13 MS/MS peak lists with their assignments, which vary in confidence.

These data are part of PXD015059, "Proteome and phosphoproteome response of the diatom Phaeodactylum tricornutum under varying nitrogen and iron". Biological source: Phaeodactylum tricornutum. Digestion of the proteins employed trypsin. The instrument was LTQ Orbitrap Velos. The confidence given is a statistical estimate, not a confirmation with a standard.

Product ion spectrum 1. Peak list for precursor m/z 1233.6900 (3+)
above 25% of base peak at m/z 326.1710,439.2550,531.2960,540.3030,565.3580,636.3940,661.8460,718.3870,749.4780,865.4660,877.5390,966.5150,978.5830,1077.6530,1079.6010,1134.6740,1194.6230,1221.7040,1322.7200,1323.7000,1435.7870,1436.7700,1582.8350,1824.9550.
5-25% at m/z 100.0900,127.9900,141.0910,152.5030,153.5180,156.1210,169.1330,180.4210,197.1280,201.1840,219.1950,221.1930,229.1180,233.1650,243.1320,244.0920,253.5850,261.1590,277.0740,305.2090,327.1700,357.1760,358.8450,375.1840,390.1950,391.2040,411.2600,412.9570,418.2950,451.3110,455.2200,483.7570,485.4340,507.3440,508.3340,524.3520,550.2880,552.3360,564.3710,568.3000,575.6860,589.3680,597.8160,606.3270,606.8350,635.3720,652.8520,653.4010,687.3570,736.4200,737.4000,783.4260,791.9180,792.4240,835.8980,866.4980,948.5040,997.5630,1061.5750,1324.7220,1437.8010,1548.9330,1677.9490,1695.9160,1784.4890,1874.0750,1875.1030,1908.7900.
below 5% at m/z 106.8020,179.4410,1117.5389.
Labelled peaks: int PV-28 169.1330, int PV 197.1280, int ID 229.1180, int LF-28 233.1650, int LE 243.1320, int DQ 244.0920, int LF 261.1590, whole tag 305.2090, int EPV 326.1710, int IDQ 357.1760, b1 418.2950, int LEPV 439.2550, y1 451.3110, y2 508.3340, int PVEIL 552.3360, y3 565.3580, y4 636.3940, b4 736.4200, y5 749.4780, b5 865.4660, y6 877.5390, b6-18 948.5040, b6 966.5150, y7 978.5830, b7-18 1061.5750, y8 1077.6530, b7 1079.6010, y9 1134.6740, b8 1194.6230, y10 1221.7040, y13 1548.9330, b11 1582.8350, y14 1677.9490, b12 1695.9160, b13 1824.9550, y16 1874.0750
Match: [+304.2054]-LGNFETIDQLFLEPVEILTSGVTQIAGGK[+304.2054] picked at isotope +1
How sure: 99%
Theoretical neutral mass: 3697.0440 Da | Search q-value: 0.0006

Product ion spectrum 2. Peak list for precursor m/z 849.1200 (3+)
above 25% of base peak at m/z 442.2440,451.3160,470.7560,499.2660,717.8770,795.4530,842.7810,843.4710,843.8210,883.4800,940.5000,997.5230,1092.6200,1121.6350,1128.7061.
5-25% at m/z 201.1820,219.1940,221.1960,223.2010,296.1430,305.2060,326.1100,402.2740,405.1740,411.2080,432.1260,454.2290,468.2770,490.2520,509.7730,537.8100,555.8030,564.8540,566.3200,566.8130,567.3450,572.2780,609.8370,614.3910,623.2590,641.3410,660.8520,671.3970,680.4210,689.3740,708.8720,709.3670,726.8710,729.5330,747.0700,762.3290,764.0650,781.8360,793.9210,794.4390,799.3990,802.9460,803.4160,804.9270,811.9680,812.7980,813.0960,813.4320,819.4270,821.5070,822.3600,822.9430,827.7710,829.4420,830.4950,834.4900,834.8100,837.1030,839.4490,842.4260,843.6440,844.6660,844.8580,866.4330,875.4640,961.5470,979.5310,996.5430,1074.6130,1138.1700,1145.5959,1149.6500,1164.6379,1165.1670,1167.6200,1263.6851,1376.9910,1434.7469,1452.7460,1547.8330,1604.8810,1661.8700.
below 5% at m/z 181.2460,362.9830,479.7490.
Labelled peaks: y5^2 442.2440, y1 451.3160, b1 468.2770, y6^2 470.7560, y7-18^2 490.2520, y7^2 499.2660, y8^2 555.8030, b2 567.3450, y2 614.3910, y11^2 641.3410, y3 671.3970, b3 680.4210, y13-18^2 717.8770, y13^2 726.8710, b4 795.4530, precursor-18^3 842.7810, y16^2 875.4640, y5 883.4800, y6 940.5000, b6-18 961.5470, b6 979.5310, y7 997.5230, b7-18 1074.6130, b7 1092.6200, b8 1149.6500, y9 1167.6200, b9 1263.6851, b12 1434.7469, y13 1452.7460, b13 1547.8330, b14 1604.8810, b15 1661.8700
Match: [+304.2054]-YVLDPSIGNGGGLGGPDGYK[+304.2054] picked at isotope +1
How sure: 99%
Theoretical neutral mass: 2543.3481 Da | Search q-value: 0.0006

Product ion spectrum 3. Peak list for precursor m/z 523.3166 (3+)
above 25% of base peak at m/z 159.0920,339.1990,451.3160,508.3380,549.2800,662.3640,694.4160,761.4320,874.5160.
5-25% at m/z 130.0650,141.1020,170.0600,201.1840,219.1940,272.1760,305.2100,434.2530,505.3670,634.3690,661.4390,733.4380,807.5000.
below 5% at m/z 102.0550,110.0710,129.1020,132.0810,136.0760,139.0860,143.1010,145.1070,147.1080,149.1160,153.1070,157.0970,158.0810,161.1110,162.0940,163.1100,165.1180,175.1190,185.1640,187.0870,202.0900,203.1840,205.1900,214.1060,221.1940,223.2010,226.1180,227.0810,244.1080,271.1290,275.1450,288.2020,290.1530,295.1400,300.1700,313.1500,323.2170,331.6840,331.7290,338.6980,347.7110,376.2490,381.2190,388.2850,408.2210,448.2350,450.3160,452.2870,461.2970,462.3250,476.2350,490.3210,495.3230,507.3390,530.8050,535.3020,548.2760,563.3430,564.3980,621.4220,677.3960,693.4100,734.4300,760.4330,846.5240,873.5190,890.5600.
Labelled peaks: Imm-W 159.0920, int WG 244.1080, int LW-28 272.1760, int LW 300.1700, whole tag 305.2100, y3-17^2 339.1990, y3^2 347.7110, b1 434.2530, y1 451.3160, y2 508.3380, b2 549.2800, a3 634.3690, b3 662.3640, y3-17 677.3960, y3 694.4160, a4 733.4380, b4 761.4320, y4 807.5000, a5 846.5240, b5 874.5160
Match: [+304.2054]-Q[+0.9840]DLVLWGK[+304.2054]
How sure: 99%
Theoretical neutral mass: 1566.9231 Da | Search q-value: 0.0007

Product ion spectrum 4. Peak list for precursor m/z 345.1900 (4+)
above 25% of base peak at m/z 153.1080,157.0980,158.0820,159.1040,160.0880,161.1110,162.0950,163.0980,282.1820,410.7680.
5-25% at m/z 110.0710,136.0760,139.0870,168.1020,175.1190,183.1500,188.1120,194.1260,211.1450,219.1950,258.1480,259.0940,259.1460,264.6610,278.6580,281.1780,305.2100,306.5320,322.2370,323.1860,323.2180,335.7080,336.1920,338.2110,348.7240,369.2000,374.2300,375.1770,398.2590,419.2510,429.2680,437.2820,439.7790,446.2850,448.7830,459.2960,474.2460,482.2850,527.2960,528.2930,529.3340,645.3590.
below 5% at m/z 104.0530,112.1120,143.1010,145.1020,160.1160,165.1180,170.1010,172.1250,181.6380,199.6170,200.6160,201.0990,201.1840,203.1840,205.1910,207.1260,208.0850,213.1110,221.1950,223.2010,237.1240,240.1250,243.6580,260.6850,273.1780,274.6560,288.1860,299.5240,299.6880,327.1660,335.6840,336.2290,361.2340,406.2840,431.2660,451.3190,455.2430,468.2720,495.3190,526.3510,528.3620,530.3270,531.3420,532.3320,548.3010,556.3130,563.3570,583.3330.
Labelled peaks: none
Match: unidentified

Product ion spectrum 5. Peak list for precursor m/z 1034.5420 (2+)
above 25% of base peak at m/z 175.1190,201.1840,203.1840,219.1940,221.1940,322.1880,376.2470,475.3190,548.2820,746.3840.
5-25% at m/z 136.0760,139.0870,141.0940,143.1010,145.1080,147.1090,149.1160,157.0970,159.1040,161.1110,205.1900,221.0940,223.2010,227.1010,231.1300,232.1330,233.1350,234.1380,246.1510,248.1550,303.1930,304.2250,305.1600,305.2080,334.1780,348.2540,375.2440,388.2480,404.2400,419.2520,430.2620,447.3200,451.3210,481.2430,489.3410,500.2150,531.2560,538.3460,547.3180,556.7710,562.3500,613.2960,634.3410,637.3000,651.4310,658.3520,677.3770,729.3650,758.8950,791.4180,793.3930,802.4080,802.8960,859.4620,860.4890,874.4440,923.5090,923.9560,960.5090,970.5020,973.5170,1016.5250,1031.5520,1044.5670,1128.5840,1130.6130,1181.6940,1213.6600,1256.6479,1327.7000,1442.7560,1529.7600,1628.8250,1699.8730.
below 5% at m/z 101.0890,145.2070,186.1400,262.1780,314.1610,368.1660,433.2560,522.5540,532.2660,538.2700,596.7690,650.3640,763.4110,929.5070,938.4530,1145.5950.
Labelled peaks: y1 175.1190, y2-17 305.1600, y2 322.1880, a1 348.2540, b1 376.2470, a2 447.3200, b2 475.3190, y4-17 531.2560, y4 548.2820, b3 562.3500, b4 677.3770, y6-17 729.3650, y6 746.3840, b5 791.4180, y7 859.4620, b6 938.4530, y8 960.5090, y9 1031.5520, b8-64 1044.5670, y10 1130.6130, y11-64 1213.6600, y12-64 1327.7000, y14-64 1529.7600, y15-64 1628.8250
Match: [+304.2054]-AVSN[+0.9840]NM[+15.9949]VATLPTPEFR
How sure: 90%
Also possible: [+304.2054]-AVSNN[+0.9840]M[+15.9949]VATLPTPEFR, probability 5%
Too few site-determining ions to place the modification firmly.
Theoretical neutral mass: 2067.0613 Da | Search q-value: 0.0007

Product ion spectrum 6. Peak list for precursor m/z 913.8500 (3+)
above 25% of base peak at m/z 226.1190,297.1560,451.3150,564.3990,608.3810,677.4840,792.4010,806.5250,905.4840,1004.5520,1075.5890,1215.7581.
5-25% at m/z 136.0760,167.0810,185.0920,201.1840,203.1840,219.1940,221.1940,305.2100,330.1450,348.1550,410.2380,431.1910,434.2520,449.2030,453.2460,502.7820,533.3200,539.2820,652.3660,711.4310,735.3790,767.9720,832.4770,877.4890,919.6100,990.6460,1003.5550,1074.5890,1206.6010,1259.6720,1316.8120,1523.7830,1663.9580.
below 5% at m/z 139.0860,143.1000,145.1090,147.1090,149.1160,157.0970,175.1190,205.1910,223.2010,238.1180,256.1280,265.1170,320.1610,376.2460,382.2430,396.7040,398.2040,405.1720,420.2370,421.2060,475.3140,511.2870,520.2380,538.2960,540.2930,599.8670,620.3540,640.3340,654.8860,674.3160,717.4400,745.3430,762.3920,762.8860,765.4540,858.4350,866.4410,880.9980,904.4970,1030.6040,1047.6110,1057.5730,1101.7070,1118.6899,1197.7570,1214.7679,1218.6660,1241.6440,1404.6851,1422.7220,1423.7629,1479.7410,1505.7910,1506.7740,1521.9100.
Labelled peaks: Imm-Y 136.0760, int PS-28 157.0970, int PS-18 167.0810, int PS 185.0920, int PQ 226.1190, int APS-18 238.1180, int APS 256.1280, int YT 265.1170, int PQA 297.1560, whole tag 305.2100, int PSY-18 330.1450, int PSY 348.1550, int TPQA 398.2040, int PQAL 410.2380, b1 434.2520, int PSYT 449.2030, y1 451.3150, b2 533.3200, int PQALE 539.2820, y2 564.3990, y8-17^2 599.8670, y8^2 608.3810, b3 620.3540, int PQALEI 652.3660, int PSYTPQ 674.3160, y3 677.4840, b4 735.3790, b5 792.4010, y4 806.5250, y12^2 832.4770, a6 877.4890, b6 905.4840, y5 919.6100, y6 990.6460, b7 1004.5520, b8-18 1057.5730, b8 1075.5890, y8 1215.7581, b10 1259.6720, y9 1316.8120, b12 1523.7830, y12 1663.9580
Match: [+304.2054]-EVSDGIVAPSYTPQALEILK[+304.2054] picked at isotope +1
How sure: 99%
Theoretical neutral mass: 2737.5363 Da | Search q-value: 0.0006

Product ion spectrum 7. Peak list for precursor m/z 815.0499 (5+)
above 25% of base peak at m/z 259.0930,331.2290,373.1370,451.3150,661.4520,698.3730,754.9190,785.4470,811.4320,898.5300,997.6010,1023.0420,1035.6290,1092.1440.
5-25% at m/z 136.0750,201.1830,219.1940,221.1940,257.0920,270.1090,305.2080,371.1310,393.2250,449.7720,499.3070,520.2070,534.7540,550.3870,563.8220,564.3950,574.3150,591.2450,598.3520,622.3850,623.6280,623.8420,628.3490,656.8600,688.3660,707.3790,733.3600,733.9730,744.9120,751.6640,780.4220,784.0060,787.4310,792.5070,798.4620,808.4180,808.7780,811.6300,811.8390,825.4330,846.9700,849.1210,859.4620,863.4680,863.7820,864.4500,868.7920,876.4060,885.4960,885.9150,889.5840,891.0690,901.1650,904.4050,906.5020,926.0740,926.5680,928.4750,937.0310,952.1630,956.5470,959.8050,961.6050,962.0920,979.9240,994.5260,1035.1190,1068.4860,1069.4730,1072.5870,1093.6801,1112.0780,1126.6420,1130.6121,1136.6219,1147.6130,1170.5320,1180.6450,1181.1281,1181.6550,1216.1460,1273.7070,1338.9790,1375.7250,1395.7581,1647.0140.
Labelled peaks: Imm-Y 136.0750, y3^2 331.2290, y1 451.3150, y2 564.3950, b3 622.3850, y3 661.4520, b4 785.4470, y16^3 787.4310, precursor-17^5 811.4320, precursor-17^5+i 811.6300, b5 898.5300, y11^2 937.0310, y12^2 994.5260, b6 997.6010, y13^2 1023.0420, y14^2 1072.5870, b7 1126.6420, y16^2 1180.6450, y7 1181.6550, y17^2 1216.1460, b10-18 1395.7581
Match: [+304.2054]-VAFYIVEEGTLIATDVGDGDSK[+304.2054]YEDLPIK[+304.2054] picked at isotope +1
How sure: 99%
Theoretical neutral mass: 4069.1915 Da | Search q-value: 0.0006

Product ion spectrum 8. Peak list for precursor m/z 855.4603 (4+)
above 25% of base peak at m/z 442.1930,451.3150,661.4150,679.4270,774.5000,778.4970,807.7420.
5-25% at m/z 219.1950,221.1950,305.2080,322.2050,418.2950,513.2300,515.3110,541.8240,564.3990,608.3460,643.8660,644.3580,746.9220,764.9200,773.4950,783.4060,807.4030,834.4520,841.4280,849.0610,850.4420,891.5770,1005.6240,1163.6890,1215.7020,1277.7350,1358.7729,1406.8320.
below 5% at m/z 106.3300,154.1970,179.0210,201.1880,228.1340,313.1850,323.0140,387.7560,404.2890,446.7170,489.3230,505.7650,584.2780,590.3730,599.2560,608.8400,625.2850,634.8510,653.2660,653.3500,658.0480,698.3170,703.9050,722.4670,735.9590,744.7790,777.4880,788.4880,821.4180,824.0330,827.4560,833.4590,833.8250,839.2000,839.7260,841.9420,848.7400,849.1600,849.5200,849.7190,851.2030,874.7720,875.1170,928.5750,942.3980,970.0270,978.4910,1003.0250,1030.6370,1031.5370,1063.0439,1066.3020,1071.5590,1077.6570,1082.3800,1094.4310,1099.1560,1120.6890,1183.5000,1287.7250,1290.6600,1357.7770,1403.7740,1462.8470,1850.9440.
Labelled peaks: int NL 228.1340, b1 418.2950, int PGTAD 442.1930, y1 451.3150, int PGTADA 513.2300, y2 564.3990, b3 590.3730, b4 661.4150, y3 679.4270, b5 774.5000, y4 778.4970, y5 891.5770, b7 928.5750, y6 1005.6240, y8 1163.6890, y9 1277.7350, b12 1357.7770, b12+i 1358.7729
Match: [+304.2054]-LATALPGTADAANGNGANANANSANLVDIK[+304.2054] picked at isotope +1
How sure: 70%
Also possible: [+304.2054]-LATALPGTADAANGNGANAN[+0.9840]ANSANLVDIK[+304.2054], probability 10%; [+304.2054]-LATALPGTADAANGNGAN[+0.9840]ANANSANLVDIK[+304.2054], probability 10%; [+304.2054]-LATALPGTADAANGN[+0.9840]GANANANSANLVDIK[+304.2054], probability 5%
Deamidation and a 13C precursor both add about 1 Da.

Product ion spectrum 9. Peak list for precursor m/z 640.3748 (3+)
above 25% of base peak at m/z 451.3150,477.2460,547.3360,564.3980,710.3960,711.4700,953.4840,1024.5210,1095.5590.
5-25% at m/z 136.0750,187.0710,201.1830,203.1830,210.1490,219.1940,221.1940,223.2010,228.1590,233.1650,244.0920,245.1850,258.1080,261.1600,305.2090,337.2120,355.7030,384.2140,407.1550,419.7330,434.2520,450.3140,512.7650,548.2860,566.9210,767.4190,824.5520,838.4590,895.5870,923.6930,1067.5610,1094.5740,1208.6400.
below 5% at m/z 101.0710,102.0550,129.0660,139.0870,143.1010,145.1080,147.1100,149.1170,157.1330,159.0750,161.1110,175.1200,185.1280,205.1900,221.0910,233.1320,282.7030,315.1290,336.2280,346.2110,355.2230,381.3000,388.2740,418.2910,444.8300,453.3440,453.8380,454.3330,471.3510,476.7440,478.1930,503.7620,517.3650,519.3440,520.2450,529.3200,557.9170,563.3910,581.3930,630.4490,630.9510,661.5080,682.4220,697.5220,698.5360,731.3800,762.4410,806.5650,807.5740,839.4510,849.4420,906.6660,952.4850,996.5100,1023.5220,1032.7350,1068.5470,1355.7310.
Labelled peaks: int GA-28 101.0710, int GA 129.0660, Imm-Y 136.0750, int AL-28 157.1330, int AD-28 159.0750, int AL 185.1280, int AD 187.0710, int YG 221.0910, int LF-28 233.1650, int GAD 244.0920, int ADA 258.1080, int LF 261.1600, y2^2 282.7030, whole tag 305.2090, int GADA 315.1290, int YGAD 407.1550, b1 434.2520, y1 451.3150, a2 519.3440, b2-18 529.3200, b2 547.3360, y2 564.3980, b3 710.3960, y3 711.4700, b4 767.4190, y4 824.5520, b5 838.4590, y5 895.5870, b6 953.4840, b7 1024.5210, a8 1067.5610, b8 1095.5590, b9 1208.6400
Match: [+304.2054]-Q[+0.9840]IYGADAALFLK[+304.2054]
How sure: 99%
Theoretical neutral mass: 1918.1025 Da | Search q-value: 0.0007

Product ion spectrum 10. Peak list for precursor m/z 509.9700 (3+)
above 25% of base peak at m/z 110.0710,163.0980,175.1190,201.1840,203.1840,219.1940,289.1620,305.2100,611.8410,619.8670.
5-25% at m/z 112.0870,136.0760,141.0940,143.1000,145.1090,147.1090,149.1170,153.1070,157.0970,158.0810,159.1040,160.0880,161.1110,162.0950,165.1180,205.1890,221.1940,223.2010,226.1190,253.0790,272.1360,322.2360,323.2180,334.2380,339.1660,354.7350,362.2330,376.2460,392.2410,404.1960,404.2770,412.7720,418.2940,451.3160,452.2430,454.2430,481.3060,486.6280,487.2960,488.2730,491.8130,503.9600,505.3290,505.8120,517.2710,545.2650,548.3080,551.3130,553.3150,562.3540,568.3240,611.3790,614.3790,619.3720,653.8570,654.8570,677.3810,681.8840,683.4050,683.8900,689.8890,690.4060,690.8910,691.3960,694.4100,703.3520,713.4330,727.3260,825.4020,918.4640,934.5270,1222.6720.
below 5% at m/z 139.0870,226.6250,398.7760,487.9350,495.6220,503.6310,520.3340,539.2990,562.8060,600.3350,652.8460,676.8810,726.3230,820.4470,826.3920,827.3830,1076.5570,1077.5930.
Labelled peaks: Imm-R-17 112.0870, y1 175.1190, y2-17 272.1360, y2 289.1620, whole tag 305.2100, b1 392.2410, b2^2 412.7720, precursor-18^3 503.6310, precursor-17^3 503.9600, b3^2 505.8120, y4 517.2710, b4^2 562.3540, y6^2 568.3240, b5^2 619.8670, b6^2 676.8810, b6^2+i 677.3810, y5 703.3520
Match: [+304.2054]-SK[+304.2054]WIDNR picked at isotope +1
How sure: 98%
Theoretical neutral mass: 1525.8826 Da | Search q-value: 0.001

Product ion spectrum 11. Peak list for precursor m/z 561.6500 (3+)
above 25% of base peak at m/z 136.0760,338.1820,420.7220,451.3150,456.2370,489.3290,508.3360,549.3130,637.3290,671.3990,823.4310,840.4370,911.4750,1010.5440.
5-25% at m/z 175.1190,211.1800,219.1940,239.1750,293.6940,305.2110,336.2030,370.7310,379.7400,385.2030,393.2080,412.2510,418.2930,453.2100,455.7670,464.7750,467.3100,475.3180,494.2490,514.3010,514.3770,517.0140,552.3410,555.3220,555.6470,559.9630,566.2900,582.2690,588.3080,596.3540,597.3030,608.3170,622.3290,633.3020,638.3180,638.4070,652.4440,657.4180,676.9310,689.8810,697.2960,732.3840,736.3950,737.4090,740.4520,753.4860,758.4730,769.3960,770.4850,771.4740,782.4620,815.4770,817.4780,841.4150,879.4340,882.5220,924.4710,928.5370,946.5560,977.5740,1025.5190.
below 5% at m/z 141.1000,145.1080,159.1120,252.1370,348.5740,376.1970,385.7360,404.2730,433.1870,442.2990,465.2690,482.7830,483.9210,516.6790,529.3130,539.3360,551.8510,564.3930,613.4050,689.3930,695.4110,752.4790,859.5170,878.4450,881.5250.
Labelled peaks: Imm-Y 136.0760, y1 175.1190, whole tag 305.2110, y2 338.1820, b1 418.2930, y3 453.2100, b2 489.3290, precursor-18^3 555.3220, precursor-17^3 555.6470, y4 566.2900, y11-18^2 588.3080, y11^2 597.3030, y5 637.3290, b4 657.4180, y6 736.3950, b5-18 740.4520, b5 758.4730, y7 823.4310, b6 859.5170, y8 924.4710, b7-18 928.5370, b7 946.5560, y9 1025.5190
Match: [+304.2054]-IAPATTSVAIDYR picked at isotope +1
How sure: 99%
Theoretical neutral mass: 1680.9353 Da | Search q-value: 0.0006

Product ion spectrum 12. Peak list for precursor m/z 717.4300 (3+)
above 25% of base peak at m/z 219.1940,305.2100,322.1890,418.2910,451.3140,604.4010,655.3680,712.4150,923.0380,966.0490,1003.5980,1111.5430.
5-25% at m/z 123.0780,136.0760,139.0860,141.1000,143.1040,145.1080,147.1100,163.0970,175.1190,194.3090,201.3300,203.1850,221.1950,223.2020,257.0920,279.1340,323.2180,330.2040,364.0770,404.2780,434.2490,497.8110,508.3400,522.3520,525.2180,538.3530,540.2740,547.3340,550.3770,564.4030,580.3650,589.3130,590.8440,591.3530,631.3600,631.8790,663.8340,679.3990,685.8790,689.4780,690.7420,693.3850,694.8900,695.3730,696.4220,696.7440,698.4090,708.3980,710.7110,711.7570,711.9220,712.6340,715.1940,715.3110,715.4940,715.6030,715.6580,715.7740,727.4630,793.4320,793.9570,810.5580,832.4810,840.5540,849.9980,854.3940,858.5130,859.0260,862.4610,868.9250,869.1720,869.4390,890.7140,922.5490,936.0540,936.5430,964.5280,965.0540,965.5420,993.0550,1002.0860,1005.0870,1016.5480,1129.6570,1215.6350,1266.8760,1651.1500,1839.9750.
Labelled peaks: Imm-Y 136.0760, whole tag 305.2100, b1 434.2490, y1 451.3140, b4^2 497.8110, y2 564.4030, b5^2 590.8440, b6^2 655.3680, b7^2 711.9220, y3 727.4630, b8^2 793.4320, y4 840.5540, b9^2 849.9980, y9^2 858.5130
Match: [+304.2054]-EGAK[+304.2054]WELYIK[+304.2054] picked at isotope +1
How sure: 99%
Theoretical neutral mass: 2148.2711 Da | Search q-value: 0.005

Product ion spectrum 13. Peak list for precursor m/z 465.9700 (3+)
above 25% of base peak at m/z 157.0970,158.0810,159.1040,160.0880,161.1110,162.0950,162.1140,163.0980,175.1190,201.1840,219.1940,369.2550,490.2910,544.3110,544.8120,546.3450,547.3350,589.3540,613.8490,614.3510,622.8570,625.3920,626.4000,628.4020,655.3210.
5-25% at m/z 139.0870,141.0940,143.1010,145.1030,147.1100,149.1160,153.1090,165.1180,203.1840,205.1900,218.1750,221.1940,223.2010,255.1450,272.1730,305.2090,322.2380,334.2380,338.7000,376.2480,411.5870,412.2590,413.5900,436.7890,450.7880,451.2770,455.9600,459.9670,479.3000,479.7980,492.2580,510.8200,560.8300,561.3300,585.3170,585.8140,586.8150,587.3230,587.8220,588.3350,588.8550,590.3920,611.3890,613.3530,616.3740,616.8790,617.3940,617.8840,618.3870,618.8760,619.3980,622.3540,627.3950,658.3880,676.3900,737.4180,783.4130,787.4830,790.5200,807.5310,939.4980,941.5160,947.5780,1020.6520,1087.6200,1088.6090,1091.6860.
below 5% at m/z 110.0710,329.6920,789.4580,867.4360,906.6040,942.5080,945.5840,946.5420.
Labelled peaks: y1 175.1190, whole tag 305.2090, b1 376.2480, precursor-18^3 459.9670, b2 490.2910, y6^2 510.8200, b3 589.3540, y2-17 590.3920, b6^2 611.3890, b4-18 658.3880, b4 676.3900, y4-17 790.5200, y4 807.5310, y5 906.6040, y6 1020.6520
Match: [+304.2054]-ANVSIK[+304.2054]R
How sure: 60%